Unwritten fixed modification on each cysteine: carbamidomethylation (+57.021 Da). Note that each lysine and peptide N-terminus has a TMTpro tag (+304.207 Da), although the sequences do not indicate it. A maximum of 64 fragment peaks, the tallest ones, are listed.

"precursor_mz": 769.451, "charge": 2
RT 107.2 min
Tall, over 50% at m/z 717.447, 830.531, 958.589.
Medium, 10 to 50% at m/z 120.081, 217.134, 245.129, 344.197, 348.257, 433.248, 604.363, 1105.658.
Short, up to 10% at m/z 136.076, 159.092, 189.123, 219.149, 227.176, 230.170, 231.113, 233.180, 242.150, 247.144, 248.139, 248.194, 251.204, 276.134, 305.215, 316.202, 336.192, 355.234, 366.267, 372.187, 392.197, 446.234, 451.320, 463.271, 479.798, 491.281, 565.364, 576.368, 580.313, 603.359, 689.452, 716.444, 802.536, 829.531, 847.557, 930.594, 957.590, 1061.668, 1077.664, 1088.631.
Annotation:
120.08	imm. F
189.12	y2
217.13	internal-FP-CO
219.15	internal-FV-CO
227.18	internal-LL
242.15	internal-LQ
245.13	internal-FP
247.14	internal-FV
248.14	internal-QF-CO
276.13	internal-QF
305.22	intact tag
336.19	y3
344.20	internal-PFV
355.23	internal-LLQ
392.20	internal-FPF
433.25	y4
491.28	b2
576.37	a3
580.31	y5
604.36	b3
689.45	a4
717.45	b4
802.54	a5
830.53	b5
930.59	a6
958.59	b6
1077.66	a7
1088.63	b7-NH3
1105.66	b7
Matches:
1) EGLLLQFPFVA (secure, 99%)
PTMs: only the fixed ones | Calculated monoisotopic mass: 1536.8877 Da | Intensity explained: 89% | Backbone bonds with an ion: 8 of 10 | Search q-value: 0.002 | Protein: Amino acid transporter heavy chain SLC3A2 (Slc3a2, Q794F9) | Location: 517-527 | Measured neutral mass: 1536.887 Da

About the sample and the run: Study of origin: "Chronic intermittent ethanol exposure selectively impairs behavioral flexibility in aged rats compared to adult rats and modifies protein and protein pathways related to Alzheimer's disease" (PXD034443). Sampled organism(s): Rattus norvegicus. The proteins were cleaved with trypsin. Analysis was carried out on Q Exactive HF.